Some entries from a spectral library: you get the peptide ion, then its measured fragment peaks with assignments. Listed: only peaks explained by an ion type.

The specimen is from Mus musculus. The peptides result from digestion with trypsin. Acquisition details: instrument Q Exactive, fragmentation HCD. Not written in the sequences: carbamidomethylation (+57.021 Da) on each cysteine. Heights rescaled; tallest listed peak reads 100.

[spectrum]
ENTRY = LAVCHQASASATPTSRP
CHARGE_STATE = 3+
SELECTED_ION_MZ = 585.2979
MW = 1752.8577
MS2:
131.082 (3)(int. AS-CO) 145.098 (3)(int. AT-CO) 157.134 (16)(a_2) 159.077 (6)(int. AS)
171.113 (3)(int. AV) 173.093 (4)(int. AT) 185.129 (20)(b_2) 199.108 (5)(int. TP)
242.112 (3)(int. SAT-H2O) 260.126 (3)(int. SAT) 266.125 (4)(int. HQ) 279.156 (31)(y_5²⁺)
298.097 (4)(int. CH) 320.675 (6)(y_6-H2O²⁺) 329.681 (6)(y_6²⁺) 355.179 (3)(b_6²⁺)
356.195 (4)(y_7-H2O²⁺) 359.205 (6)(y_3) 390.694 (4)(b_7²⁺) 425.210 (11)(b_8-H2O²⁺)
434.214 (4)(b_8²⁺) 442.244 (7)(y_4-H2O) 460.252 (20)(y_4) 504.241 (10)(b_10-H2O²⁺)
540.272 (3)(y_5-NH3) 557.305 (100)(y_5) 579.294 (7)(p-H2O³⁺) 581.287 (3)(b_5)
599.289 (4)(b_12²⁺) 658.354 (23)(y_6) 709.352 (8)(b_6) 726.831 (4)(y_14-H2O²⁺)
729.386 (13)(y_7) 780.386 (8)(b_7) 785.380 (3)(y_15²⁺) 816.422 (10)(y_8)
849.397 (4)(b_8-H2O) 867.414 (6)(b_8) 920.450 (6)(b_9-H2O) 938.454 (8)(b_9)
957.477 (3)(y_10-NH3) 974.496 (6)(y_10) 1007.474 (8)(b_10-H2O) 1096.521 (5)(b_11)
1179.559 (4)(b_12-H2O)
Estimated probability: 99%

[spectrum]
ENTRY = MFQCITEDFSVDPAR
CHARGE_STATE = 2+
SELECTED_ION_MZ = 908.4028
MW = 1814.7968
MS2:
133.043 (4)(imm(C(cam))) 158.092 (11)(y_1-NH3) 175.119 (16)(y_1) 213.089 (4)(int. DP)
246.128 (7)(int. CI-CO) 251.122 (40)(a_2) 274.124 (6)(int. CI) 276.135 (14)(int. FQ)
279.116 (15)(b_2) 289.097 (13)(int. QC) 343.209 (100)(y_3) 407.177 (25)(b_3)
436.165 (5)(int. FQC) 458.237 (18)(y_4) 567.205 (14)(b_4) 644.338 (24)(y_6)
680.288 (6)(b_5) 760.347 (9)(y_13-H2O²⁺) 760.844 (18)(y_13-NH3²⁺) 791.403 (25)(y_7)
906.435 (22)(y_8) 1035.486 (27)(y_9) 1118.520 (8)(y_10-H2O) 1136.522 (81)(y_10)
1231.599 (10)(y_11-H2O) 1249.618 (34)(y_11) 1409.636 (36)(y_12) 1537.692 (10)(y_13)
Estimated probability: 99%